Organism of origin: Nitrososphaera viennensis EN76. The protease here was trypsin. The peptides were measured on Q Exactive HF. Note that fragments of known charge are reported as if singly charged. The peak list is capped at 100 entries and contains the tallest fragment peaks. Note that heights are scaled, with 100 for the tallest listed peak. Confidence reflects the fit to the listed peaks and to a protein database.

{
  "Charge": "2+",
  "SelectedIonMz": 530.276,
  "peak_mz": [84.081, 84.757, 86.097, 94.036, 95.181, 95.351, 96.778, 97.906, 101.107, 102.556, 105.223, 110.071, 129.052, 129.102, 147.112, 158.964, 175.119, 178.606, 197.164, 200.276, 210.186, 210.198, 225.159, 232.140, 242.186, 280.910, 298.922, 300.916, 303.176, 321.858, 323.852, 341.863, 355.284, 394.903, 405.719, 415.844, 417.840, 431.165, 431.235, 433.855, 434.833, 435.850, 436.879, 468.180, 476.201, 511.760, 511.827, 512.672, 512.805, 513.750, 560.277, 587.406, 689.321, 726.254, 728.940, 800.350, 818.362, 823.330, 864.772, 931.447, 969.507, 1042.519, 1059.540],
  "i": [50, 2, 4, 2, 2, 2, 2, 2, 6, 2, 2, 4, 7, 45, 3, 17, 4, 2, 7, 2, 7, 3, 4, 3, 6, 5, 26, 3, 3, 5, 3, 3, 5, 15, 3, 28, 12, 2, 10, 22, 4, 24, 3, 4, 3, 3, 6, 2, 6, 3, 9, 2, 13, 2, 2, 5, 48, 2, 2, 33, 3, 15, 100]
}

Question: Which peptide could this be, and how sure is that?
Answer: KLEEEGAAGR (confidence 0.99)

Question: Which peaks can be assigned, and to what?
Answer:
mz,ion
175.119,y1
232.140,y2
303.176,y3
431.235,y5
560.277,y6
689.321,y7
818.362,y8
931.447,y9
242.186,b2
800.350,y8-H2O
225.159,b2-NH3
101.107,a1
1059.540,precursor
84.081,immonium K-NH3
86.097,immonium L/I

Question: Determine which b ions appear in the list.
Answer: b2.